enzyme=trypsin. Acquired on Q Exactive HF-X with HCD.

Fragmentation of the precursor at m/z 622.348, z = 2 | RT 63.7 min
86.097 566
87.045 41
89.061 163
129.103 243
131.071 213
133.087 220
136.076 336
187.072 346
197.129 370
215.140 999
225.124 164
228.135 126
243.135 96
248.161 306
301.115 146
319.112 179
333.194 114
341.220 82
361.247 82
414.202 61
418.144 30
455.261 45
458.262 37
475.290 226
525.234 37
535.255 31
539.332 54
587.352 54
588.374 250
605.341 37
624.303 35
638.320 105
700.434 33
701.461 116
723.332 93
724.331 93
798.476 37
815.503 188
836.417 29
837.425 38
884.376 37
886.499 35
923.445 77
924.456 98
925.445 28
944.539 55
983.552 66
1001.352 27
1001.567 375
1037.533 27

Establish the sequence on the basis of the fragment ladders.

A neutral mass of 1242.681 Da follows from the precursor at m/z 622.348 with charge 2+.

In the y series, reading runs from the C-terminus and begins at water plus a proton (19.018):
y2 248.161: +229.143 = a gap that may be K + T (this step gives no order)
y3 361.247: +113.086 = L/I
y4 475.290: +114.043 = N
y5 588.374: +113.084 = L/I
y6 701.461: +113.087 = L/I
y7 815.503: +114.042 = N
y8 944.539: +129.036 = E
y9 1001.567: +57.028 = G
MH+ exceeds the last y ion by 242.12, corresponding to a gap that may be E + L/I, or K + N (this step gives no order)

From these steps alone: (242.12 Da)GENLLNL(229.143 Da). Read L as L or I.

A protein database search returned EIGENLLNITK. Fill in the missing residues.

The gap of 242.12 is EI, calculated 242.127.
The gap of 229.143 is TK, calculated 229.143.
Its calculated mass is 1242.682 Da, and the precursor gives 1242.681.

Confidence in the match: confident, 99%
Fragment ions:
  248.161 y2 +TK
  361.247 y3 +I
  475.290 y4 +N
  588.374 y5 +L
  701.461 y6 +L
  815.503 y7 +N
  944.539 y8 +E
  1001.567 y9 +G
  243.135 b2 +EI
  129.103 y1-18
  458.262 y4-17
  798.476 y7-17
  983.552 y9-18
  225.124 b2-18
  525.234 b5-18
  638.320 b6-18
  215.140 a2
  187.072 int. GE
  228.135 int. NL
  301.115 int. GEN
  341.220 int. NLL
  414.202 int. IGEN
  455.261 int. NLLN
  86.097 imm L/I